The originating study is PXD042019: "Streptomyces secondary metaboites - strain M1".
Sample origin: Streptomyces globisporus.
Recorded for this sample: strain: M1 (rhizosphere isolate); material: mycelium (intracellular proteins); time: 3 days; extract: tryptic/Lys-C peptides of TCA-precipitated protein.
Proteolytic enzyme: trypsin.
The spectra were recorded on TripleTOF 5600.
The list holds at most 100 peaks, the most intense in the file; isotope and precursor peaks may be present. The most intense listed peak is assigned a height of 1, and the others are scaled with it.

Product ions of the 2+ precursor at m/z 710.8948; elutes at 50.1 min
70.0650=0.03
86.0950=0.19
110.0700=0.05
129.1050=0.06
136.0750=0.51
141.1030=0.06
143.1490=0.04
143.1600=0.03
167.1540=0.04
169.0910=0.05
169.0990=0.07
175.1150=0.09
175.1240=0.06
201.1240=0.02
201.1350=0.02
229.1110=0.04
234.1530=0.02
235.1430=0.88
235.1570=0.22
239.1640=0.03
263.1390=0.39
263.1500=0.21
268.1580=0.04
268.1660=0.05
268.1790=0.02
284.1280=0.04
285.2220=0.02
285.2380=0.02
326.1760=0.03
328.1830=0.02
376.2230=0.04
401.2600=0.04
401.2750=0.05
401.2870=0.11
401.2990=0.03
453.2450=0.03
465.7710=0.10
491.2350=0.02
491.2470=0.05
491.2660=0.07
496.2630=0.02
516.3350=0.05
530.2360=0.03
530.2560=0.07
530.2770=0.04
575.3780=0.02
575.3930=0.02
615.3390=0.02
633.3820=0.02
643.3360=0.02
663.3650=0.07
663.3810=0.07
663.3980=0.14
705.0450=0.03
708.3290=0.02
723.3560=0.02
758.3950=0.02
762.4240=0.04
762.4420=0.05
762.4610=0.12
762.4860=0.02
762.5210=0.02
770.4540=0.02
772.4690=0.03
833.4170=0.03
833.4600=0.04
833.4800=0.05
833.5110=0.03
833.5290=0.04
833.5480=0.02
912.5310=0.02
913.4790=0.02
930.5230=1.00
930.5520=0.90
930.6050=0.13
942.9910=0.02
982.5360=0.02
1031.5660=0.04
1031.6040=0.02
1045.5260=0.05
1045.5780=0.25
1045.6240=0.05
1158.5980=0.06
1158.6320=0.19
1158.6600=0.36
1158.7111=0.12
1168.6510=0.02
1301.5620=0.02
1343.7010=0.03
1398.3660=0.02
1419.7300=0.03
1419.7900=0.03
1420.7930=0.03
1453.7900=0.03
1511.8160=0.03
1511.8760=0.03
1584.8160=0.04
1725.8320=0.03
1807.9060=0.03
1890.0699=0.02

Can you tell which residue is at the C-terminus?
The residue is arginine (R).

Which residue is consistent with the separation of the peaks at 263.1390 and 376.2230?
The spacing of 113.0840 matches leucine or isoleucine (L/I), whose residue mass is 113.0841.

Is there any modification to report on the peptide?
No, none.

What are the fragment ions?
Imm-P	70.0650
Imm-L/I	86.0950
Imm-Y	136.0750
a(2)	235.1430
b(2)	263.1390
PAV internal	268.1660
b(3)	376.2230
y(3)	401.2870
y(8)++	465.7710
b(4)	491.2470
y(5)	663.3810
b(7)	758.3950
y(6)	762.4420
y(7)	833.4800
y(8)-H2O	912.5310
y(8)	930.5520
y(9)	1045.5780
y(10)	1158.6600

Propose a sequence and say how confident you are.
YVLDPAVFDILR, probability 99%

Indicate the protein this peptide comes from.
UTP--glucose-1-phosphate uridylyltransferase (SGL43_06188, A0ABM9H682), residues 212 to 223; the same sequence is also encoded elsewhere (other genes: 1).

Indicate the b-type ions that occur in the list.
b2, b3, b4 and b7.